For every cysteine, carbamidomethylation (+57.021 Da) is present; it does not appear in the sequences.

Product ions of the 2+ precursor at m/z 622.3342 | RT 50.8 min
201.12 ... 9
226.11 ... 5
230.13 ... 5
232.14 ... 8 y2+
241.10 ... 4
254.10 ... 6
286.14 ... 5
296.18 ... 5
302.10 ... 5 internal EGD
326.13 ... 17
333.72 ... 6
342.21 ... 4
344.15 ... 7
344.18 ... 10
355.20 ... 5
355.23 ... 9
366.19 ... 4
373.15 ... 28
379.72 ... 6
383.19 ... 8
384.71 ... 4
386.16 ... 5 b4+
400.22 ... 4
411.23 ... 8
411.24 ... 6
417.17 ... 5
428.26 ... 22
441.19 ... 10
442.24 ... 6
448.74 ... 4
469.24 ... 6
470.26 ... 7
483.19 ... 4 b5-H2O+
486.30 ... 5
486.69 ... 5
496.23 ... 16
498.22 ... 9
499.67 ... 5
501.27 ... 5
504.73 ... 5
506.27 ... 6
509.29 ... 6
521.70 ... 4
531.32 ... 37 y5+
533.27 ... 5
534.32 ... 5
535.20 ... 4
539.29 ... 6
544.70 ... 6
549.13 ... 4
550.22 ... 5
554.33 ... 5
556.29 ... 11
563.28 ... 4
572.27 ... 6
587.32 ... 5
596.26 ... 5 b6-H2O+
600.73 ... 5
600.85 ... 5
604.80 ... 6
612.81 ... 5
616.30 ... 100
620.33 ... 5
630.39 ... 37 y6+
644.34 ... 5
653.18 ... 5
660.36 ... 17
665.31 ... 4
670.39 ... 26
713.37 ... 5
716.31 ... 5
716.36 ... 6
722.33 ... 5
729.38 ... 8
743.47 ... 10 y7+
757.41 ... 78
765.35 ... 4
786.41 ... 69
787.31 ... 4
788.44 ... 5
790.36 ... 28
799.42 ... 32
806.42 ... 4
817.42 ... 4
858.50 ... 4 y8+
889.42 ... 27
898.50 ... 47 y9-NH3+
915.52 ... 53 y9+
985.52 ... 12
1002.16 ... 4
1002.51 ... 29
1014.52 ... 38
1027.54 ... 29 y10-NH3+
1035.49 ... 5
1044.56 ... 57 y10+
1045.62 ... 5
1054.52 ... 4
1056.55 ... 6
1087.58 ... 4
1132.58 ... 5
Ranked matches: {"AQEGDLVSVIGR": "almost certain"}
Mods: none | Chemical formula: C52H90N16O19 | Calculated mass: 1242.6568 Da | Matched intensity: 24% | Bond coverage: 7 of 11 | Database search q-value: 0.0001 | Neutral mass: 1242.654 Da
Further peaks fit a co-eluting peptide: IQLVEEELDR, charge 2, m/z 622.33; its peaks: 355.23 = b3+, 790.36 = y6+, 889.42 = y7+, 1002.51 = y8+

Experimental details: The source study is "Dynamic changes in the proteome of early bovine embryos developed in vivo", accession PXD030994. Species of origin: Bos taurus. Sample conditions: strain: Holstein (donor dams); material: pooled embryos; setting: developed in vivo; time: blastocyst. Enzyme used for proteolysis: trypsin. Note that the instrument was timsTOF Pro.